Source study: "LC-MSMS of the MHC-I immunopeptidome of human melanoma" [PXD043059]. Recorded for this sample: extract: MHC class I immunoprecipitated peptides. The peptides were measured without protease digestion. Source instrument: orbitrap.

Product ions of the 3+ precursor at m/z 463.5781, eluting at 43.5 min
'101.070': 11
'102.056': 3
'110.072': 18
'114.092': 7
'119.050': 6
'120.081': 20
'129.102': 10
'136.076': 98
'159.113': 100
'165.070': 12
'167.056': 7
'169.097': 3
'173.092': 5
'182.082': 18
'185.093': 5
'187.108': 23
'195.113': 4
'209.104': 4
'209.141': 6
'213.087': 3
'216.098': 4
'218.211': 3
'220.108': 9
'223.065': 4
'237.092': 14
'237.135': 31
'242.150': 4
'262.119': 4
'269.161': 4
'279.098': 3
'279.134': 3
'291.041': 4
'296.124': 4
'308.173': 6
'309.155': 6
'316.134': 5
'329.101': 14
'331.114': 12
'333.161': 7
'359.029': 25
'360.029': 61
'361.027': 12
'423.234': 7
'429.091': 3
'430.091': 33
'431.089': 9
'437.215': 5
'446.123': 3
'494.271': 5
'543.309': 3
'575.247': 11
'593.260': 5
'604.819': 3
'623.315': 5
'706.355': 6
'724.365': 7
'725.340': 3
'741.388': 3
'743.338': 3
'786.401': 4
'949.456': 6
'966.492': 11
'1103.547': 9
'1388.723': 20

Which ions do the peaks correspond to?
182.08 y1, 296.12 y2, 966.49 y8, 1103.55 y9, 187.11 b2, 423.23 b4, 494.27 b5, 623.32 b6, 724.37 b7, 279.10 y2-NH3, 949.46 y8-NH3, 169.10 b2-H2O, 706.36 b7-H2O, 159.11 a2, 1388.72 prec, 209.10 int(HA), 209.14 int(VH-CO), 237.14 int(VH), 242.15 int(LQ), 308.17 int(VHA), 437.22 int(VHAE), 101.07 immonium Q, 102.06 immonium E, 110.07 immonium H, 136.08 immonium Y

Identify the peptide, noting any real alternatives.
SVVHAETKLQNY, 99%

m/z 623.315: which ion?
The signal at m/z 623.315 is annotated b6: the first 6 residues (SVVHAE), charge 1+.

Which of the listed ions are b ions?
b2, b4, b5, b6 and b7.

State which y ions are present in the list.
y1, y2, y8 and y9.